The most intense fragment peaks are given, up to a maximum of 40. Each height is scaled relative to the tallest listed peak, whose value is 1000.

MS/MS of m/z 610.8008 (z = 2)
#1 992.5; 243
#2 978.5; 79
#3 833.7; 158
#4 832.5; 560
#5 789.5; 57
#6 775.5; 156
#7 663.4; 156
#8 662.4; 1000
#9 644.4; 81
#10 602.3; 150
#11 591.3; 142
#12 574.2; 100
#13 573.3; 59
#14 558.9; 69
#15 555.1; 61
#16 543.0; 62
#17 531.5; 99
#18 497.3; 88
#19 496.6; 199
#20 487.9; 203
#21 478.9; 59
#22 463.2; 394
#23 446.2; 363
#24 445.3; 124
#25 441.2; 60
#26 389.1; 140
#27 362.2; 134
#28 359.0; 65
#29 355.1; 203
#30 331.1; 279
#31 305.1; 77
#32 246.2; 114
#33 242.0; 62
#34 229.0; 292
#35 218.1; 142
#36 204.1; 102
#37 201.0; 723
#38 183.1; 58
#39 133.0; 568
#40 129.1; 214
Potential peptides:
- DLC[+57.0215]GIAQTGTGK [99%]
PTMs: carbamidomethylation on C3; Calculated mass: 1219.5867 Da; Intensity explained: 67%; Order not fixed by the main ion series: D1-L2, G11-K12
Peaks accounted for:
y(1)-H2O	129.1
a(2)	201.0
y(2)	204.1
b(2)	229.0
y(3)	305.1
y(4)	362.2
b(3)	389.1
y(5)-H2O	445.3
b(4)	446.2
y(5)	463.2
y(10)-H2O^2	487.9
y(6)-H2O	573.3
y(6)-NH3	574.2
y(6)	591.3
y(7)-H2O	644.4
y(7)	662.4
y(7) M+1	663.4
y(8)	775.5
y(9)	832.5
y(10)	992.5

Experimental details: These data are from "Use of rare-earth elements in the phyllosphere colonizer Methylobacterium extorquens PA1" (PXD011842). Species: Methylorubrum extorquens PA1. The sample: strain: PA1; material: bacterial cells. Protease: trypsin. The mass spectrometer used was Orbitrap Fusion, with HCD as the fragmentation method. The fragment scans are low resolution (about ±0.5 m/z).